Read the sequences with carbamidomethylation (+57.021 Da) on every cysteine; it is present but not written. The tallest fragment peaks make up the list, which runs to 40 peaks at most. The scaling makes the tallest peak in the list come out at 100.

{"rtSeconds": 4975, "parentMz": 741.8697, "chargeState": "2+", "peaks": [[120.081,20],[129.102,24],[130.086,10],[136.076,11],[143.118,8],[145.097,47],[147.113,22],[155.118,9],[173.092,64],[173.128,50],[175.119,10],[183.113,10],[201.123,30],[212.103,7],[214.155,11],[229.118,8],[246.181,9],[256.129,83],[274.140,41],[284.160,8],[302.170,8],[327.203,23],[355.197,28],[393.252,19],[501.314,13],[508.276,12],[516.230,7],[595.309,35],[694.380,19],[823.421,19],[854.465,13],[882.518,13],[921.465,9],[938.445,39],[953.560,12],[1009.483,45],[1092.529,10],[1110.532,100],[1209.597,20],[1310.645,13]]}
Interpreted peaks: 147.113 [y1 +K]; 246.181 [y2 +V]; 393.252 [y3 +F]; 508.276 [y4 +D]; 595.309 [y5 +S]; 694.380 [y6 +V]; 823.421 [y7 +E]; 938.445 [y8 +D]; 1009.483 [y9 +A]; 1110.532 [y10 +T]; 1209.597 [y11 +V]; 1310.645 [y12 +T]; 173.092 [b2 +TA]; 274.140 [b3 +T]; 129.102 [y1-H2O]; 130.086 [y1-NH3]; 1092.529 [y10-H2O]; 256.129 [b3-H2O]; 355.197 [b4-H2O]; 145.097 [a2]; 173.128 [int. TV-CO]; 183.113 [int. TV-H2O]; 201.123 [int. TV]; 229.118 [int. EV]; 284.160 [int. TVT-H2O]; 302.170 [int. TVT]; 120.081 [Imm-F]
Best candidate: TATVTADEVSDFVK
Conf.: near certain
Modified residues: none
Formula: C64H103N15O25
Monoisotopic mass: 1481.7250 Da
Precursor error: -0.1 ppm
Share of listed intensity explained: 84%
Neutral mass: 1481.725 Da
Order taken from the database: T1-A2

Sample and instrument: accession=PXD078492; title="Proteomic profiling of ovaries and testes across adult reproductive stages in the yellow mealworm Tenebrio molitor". Sample: Tenebrio molitor. Recorded for this sample: material: ovary; time: 1 days post-eclosion. Digestion was done with trypsin. Instrument used: Q Exactive HF. Fragmentation used: HCD.